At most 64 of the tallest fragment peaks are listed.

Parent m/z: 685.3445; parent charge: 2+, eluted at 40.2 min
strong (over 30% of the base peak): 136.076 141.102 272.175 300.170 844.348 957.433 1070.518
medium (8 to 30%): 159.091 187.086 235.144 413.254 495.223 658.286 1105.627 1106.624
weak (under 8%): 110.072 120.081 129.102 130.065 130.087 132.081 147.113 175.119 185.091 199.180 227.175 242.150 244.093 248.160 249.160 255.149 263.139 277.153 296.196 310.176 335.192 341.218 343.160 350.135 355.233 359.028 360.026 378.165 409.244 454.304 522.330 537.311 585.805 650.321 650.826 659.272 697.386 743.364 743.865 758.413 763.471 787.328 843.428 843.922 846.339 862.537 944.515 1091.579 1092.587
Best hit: LWILGEYC(cam)STK, probability 0.99
PTMs: carbamidomethylation on C8
Theoretical neutral mass: 1368.6748 Da
Precursor mass error: -0.2 ppm
Share of listed intensity explained: 63%
Species: Homo sapiens
Residues whose order the peaks leave open: L1-W2
Fragment matches:
y1 147.113
y2 248.160
y3 335.192
y4 495.223
y5 658.286
y6 787.328
y7 844.348
y8 957.433
y9 1070.518
b2 300.170
b3 413.254
y1-H2O 129.102
y1-NH3 130.087
a2 272.175
int IL-CO 199.180
int IL 227.175
int GEY 350.135
Imm-Y 136.076
Imm-W 159.091

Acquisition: The sample originates from Homo sapiens. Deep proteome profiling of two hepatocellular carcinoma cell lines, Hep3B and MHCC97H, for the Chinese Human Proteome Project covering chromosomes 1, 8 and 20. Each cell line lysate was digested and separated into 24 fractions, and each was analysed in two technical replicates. Experimental condition: run type: fraction series; strain: Hep3B; material: cells; health: hepatocellular carcinoma; method: Q Exactive, data-dependent LC-MS/MS; fraction: fraction 17. Precursors were fragmented using HCD.